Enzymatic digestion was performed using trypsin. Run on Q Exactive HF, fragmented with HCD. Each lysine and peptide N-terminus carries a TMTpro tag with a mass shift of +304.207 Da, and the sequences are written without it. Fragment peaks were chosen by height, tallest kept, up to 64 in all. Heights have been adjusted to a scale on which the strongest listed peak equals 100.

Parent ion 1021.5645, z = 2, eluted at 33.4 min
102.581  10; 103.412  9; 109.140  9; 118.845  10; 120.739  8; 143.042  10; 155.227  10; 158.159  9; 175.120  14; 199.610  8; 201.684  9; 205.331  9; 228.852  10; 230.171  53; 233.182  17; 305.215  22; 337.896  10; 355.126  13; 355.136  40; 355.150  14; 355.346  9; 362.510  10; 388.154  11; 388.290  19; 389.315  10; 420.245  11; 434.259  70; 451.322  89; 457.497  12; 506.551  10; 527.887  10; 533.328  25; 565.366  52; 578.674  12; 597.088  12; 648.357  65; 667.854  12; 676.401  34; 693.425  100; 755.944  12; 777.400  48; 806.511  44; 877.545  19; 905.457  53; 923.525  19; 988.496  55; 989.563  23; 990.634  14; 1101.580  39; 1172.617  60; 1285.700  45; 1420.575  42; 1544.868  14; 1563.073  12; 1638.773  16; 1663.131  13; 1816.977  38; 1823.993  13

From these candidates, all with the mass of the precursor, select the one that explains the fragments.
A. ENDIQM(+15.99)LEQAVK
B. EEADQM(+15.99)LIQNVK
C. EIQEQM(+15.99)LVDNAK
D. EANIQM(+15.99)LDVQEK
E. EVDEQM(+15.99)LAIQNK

(E)

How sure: secure
Fragment assignments: 305.215 whole tag | 434.259 b1 | 451.322 y1 | 533.328 b2 | 565.366 y2 | 648.357 b3 | 676.401 y3-NH3 | 693.425 y3 | 777.400 b4 | 806.511 y4 | 877.545 y5 | 905.457 b5 | 988.496 b6-CH4SO | 989.563 prec-CH4SO²⁺ | 990.634 y6 | 1101.580 b7-CH4SO | 1172.617 b8-CH4SO | 1285.700 b9-CH4SO | 1544.868 y11-CH4SO